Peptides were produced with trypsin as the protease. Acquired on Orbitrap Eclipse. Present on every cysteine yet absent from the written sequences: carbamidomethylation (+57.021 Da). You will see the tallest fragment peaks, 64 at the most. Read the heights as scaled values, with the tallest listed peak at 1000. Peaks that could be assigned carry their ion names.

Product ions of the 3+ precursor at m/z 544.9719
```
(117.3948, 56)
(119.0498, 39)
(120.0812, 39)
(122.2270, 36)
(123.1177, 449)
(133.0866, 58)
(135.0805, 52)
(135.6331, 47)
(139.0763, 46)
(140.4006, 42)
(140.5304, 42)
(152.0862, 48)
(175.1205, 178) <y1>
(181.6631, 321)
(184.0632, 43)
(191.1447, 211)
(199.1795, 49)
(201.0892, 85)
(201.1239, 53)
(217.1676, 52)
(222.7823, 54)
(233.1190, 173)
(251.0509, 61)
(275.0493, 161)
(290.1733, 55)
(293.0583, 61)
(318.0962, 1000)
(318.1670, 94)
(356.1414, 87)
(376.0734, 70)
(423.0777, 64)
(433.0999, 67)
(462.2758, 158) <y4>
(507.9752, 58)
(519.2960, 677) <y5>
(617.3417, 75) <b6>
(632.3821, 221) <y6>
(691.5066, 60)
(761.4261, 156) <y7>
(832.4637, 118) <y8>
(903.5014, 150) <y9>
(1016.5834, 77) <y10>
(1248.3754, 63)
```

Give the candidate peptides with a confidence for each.
TSLAMIIAAELGSSLR (confidence 99%)

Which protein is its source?
Holliday junction branch migration complex subunit RuvB (ruvB, P9WGW1), residues 70 to 85.

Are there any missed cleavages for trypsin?
None present.

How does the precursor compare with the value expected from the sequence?
m/z (calc) = 544.9712; error = +1.4 ppm.

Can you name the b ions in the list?
b6.